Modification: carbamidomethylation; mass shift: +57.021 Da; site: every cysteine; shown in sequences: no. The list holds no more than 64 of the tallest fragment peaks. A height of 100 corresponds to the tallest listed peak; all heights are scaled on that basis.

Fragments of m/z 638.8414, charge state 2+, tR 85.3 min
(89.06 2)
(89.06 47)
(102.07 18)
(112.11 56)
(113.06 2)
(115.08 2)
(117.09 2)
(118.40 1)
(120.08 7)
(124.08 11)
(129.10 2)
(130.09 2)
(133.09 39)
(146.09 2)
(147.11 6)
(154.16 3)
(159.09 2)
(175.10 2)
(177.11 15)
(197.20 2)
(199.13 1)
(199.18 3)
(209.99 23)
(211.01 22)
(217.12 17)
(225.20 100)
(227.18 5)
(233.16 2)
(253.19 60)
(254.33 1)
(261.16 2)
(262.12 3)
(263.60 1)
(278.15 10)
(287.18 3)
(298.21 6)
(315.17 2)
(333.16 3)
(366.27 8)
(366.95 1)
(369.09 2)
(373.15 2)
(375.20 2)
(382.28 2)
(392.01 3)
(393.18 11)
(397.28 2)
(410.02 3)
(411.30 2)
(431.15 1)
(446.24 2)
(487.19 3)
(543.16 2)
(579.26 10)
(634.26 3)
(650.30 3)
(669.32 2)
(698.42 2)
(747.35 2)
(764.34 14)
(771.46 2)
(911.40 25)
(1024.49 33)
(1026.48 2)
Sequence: (+26.02)-LLLFNAWDMK
Est. probability: 85%
Also possible: another sequence or form (15%)
Mods: an acetaldehyde adduct on the N-terminus
Monoisotopic mass: 1275.6686 Da
Explained intensity: 60%
Backbone bonds with an ion: 8 of 9
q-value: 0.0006
Source protein: Probable adenylyltransferase/sulfurtransferase MoeZ (moeB, P74344)
Position in protein: 231-240
Organism: Synechocystis sp.
Interpreted peaks:
(89.06 2) (?)
(89.06 47) (?)
(102.07 18) (?)
(112.11 56) (a1)
(113.06 2) (?)
(115.08 2) (?)
(117.09 2) (?)
(118.40 1) (?)
(120.08 7) (immonium F)
(124.08 11) (?)
(129.10 2) (y1-H2O)
(130.09 2) (y1-NH3)
(133.09 39) (?)
(146.09 2) (?)
(147.11 6) (y1)
(154.16 3) (?)
(159.09 2) (immonium W)
(175.10 2) (?)
(177.11 15) (?)
(197.20 2) (?)
(199.13 1) (?)
(199.18 3) (internal LL-CO)
(209.99 23) (?)
(211.01 22) (?)
(217.12 17) (?)
(225.20 100) (a2)
(227.18 5) (internal LL)
(233.16 2) (internal LF-CO)
(253.19 60) (b2)
(254.33 1) (?)
(261.16 2) (internal LF)
(262.12 3) (internal FN)
(263.60 1) (?)
(278.15 10) (y2)
(287.18 3) (?)
(298.21 6) (?)
(315.17 2) (?)
(333.16 3) (internal FNA)
(366.27 8) (b3)
(366.95 1) (?)
(369.09 2) (?)
(373.15 2) (internal AWD)
(375.20 2) (internal LFN)
(382.28 2) (?)
(392.01 3) (?)
(393.18 11) (y3)
(397.28 2) (?)
(410.02 3) (?)
(411.30 2) (?)
(431.15 1) (?)
(446.24 2) (internal LFNA)
(487.19 3) (internal NAWD)
(543.16 2) (?)
(579.26 10) (y4)
(634.26 3) (?)
(650.30 3) (y5)
(669.32 2) (?)
(698.42 2) (b6)
(747.35 2) (?)
(764.34 14) (y6)
(771.46 2) (?)
(911.40 25) (y7)
(1024.49 33) (y8)
(1026.48 2) (?)

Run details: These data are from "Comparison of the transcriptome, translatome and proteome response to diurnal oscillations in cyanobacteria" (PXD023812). Material from Synechocystis sp. PCC 6803 substr. GT-I was analysed. Sample conditions: strain: PCC 6803 substrain GT-I; material: cells; medium: BG-11; setting: turbidostat photobioreactor, artificial day-night light regime, 7% CO2. Proteolysis: trypsin. These are HCD spectra acquired on Q Exactive HF.